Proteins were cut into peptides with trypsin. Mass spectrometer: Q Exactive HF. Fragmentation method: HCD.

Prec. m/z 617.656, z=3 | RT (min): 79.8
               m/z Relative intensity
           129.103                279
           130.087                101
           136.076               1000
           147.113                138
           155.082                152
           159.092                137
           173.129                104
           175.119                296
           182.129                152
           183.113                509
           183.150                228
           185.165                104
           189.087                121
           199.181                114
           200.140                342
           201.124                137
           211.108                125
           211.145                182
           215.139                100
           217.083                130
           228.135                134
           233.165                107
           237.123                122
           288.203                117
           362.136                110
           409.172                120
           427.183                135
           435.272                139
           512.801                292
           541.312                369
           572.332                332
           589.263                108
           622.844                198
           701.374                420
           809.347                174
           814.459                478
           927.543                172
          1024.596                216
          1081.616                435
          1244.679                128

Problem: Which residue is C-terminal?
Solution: R = arginine.

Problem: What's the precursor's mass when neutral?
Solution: First m/z − 1.00728, then × 3: 1849.946 Da.

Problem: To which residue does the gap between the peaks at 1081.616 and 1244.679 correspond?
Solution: The spacing comes out at 163.063. That corresponds to tyrosine (Y), residue mass 163.063.

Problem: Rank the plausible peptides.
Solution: QVDTYYGPLLEHFLR, 0.99

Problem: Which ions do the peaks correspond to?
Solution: {"136.076": "Imm-Y", "155.082": "int GP", "175.119": "y1", "183.150": "int PL-28", "189.087": "int DT-28", "200.140": "a2", "211.108": "b2-17", "211.145": "int PL", "217.083": "int DT", "228.135": "b2", "288.203": "y2", "427.183": "b4-17", "435.272": "y3", "512.801": "y8^2", "541.312": "y9^2", "572.332": "y4", "589.263": "b5-18", "622.844": "y10^2", "701.374": "y5", "809.347": "b7-18", "814.459": "y6", "927.543": "y7", "1024.596": "y8", "1081.616": "y9", "1244.679": "y10"}